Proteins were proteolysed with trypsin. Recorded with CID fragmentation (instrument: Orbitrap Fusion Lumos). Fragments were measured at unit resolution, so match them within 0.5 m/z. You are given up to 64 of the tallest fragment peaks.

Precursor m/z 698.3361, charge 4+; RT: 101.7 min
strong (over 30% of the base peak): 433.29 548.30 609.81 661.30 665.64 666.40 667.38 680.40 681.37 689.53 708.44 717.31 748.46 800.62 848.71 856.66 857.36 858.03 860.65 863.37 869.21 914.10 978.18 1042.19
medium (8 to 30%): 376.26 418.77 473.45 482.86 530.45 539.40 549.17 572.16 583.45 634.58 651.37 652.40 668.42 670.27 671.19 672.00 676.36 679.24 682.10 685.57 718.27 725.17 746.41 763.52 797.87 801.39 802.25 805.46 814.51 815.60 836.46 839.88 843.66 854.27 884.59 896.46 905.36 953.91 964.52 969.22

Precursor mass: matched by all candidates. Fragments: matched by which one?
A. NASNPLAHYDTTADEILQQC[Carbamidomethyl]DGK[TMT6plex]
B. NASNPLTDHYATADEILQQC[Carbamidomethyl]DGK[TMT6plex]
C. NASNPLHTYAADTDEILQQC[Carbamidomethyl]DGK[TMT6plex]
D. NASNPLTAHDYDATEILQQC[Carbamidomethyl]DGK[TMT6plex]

A
Matched b and y fragment ions: 22 for A, 19 for B, 20 for C and 19 for D.

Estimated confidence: 0.99
Fragment matches:
mz,ion
857.36,b16 2+
433.29,y2
914.10,b17 2+
708.44,y4
548.30,y3
978.18,b18 2+
869.21,y21 3+
1042.19,b19 2+
836.46,y5
376.26,y1
539.40,y7 2+
418.77,y5 2+
482.86,y6 2+
964.52,y6
549.17,y3 M+1
805.46,b8